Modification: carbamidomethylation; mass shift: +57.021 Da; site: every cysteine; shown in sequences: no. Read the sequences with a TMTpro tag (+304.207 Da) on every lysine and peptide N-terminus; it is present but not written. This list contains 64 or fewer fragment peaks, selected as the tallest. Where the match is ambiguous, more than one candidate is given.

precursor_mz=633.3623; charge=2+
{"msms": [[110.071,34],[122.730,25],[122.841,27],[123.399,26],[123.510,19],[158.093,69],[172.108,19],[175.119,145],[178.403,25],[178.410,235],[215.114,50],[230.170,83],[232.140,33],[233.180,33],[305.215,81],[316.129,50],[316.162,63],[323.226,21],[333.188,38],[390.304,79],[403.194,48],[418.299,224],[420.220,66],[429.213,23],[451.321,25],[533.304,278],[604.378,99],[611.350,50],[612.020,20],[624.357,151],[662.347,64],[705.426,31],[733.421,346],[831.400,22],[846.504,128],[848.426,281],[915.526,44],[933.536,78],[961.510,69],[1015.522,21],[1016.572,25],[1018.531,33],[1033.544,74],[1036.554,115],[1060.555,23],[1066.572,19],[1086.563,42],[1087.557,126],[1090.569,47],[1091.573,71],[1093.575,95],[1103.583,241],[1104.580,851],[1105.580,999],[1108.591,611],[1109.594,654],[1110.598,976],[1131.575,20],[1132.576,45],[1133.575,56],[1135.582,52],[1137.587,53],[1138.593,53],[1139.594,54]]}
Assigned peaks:
| m/z | ion |
|---|---|
| 175.119 | y1 +R |
| 232.140 | y2 +G |
| 333.188 | y3 +T |
| 420.220 | y4 +S |
| 533.304 | y5 +I |
| 662.347 | y6 +E |
| 848.426 | y7 +W |
| 418.299 | b1 +L |
| 604.378 | b2 +W |
| 733.421 | b3 +E |
| 846.504 | b4 +I |
| 933.536 | b5 +S |
| 158.093 | y1-NH3 |
| 215.114 | y2-NH3 |
| 316.162 | y3-NH3 |
| 403.194 | y4-NH3 |
| 831.400 | y7-NH3 |
| 915.526 | b5-H2O |
| 1016.572 | b6-H2O |
| 390.304 | a1 |
| 705.426 | a3 |
| 624.357 | precursor-H2O 2+ |
| 429.213 | internal WEI |
| 305.215 | intact tag |
Putative peptide: LWEISTGR [99%]
Mods: only the fixed ones
Monoisotopic mass: 1264.7100 Da
Precursor mass error: +0.0 ppm
Explained intensity: 29%
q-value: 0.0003
Species: Homo sapiens
Measured neutral mass: 1264.710 Da
Order taken from the database: none

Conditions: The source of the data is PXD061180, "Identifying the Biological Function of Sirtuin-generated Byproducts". organism=Homo sapiens. Conditions of this sample: strain: HCT116; material: cell lysate; extract: soluble fraction after 48-58 °C heat gradient; multiplexed treatments: water control, O-acetyl-ADP-ribose, ADP-ribose, nicotinamide, NAD, AMP (1 mM each). Proteins were proteolysed with trypsin. MS/MS on Orbitrap Fusion Lumos, fragmentation by HCD.